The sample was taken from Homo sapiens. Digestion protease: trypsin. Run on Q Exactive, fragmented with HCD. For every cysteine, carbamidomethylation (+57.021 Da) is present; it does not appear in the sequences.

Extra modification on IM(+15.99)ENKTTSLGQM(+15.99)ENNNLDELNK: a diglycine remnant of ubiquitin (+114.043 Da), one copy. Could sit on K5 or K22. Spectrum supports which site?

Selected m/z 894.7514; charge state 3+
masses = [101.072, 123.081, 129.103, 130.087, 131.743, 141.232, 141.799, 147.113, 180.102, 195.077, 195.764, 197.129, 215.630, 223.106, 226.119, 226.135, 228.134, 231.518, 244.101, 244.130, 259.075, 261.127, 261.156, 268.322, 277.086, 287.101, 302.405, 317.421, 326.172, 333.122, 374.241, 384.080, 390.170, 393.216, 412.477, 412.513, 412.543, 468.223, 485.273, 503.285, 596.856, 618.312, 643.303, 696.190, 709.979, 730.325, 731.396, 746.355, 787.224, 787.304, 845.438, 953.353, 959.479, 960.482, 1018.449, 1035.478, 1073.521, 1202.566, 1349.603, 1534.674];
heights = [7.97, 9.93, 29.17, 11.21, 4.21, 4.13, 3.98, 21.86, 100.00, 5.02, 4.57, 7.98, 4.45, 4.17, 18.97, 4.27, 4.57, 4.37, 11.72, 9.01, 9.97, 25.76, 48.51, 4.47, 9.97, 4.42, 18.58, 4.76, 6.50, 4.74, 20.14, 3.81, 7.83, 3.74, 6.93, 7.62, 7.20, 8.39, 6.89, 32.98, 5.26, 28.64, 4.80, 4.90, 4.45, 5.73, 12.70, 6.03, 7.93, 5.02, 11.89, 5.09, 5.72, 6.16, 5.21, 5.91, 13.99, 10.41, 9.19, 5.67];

A modification at K5 accounts for y1 at 147.113, y4 at 503.285 and y5 at 618.312, whereas one at K22 does not. The modification sits at K5, so the peptide is IM(+15.99)ENK(+114.04)TTSLGQM(+15.99)ENNNLDELNK.

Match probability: 0.99
What each peak is:
imm(Q) 101.07
y1-H2O 129.10
y1-NH3 130.09
y1 147.11
b2-CH4SO 197.13
internal-NL 228.13
y2-NH3 244.13
internal-M(+15.99)E-H2O 259.08
b2 261.13
y2 261.16
internal-M(+15.99)E 277.09
b3-CH4SO 326.17
internal-GQM(+15.99) 333.12
y3 374.24
b3 390.17
y4-H2O 485.27
y4 503.29
y5 618.31
y12-H2O++ 730.33
y6 731.40
b5 746.36
y7 845.44
y8 959.48
y8 13C 960.48
b8-NH3 1018.45
b8 1035.48
y9 1073.52
y10 1202.57
y11 1349.60
y13 1534.67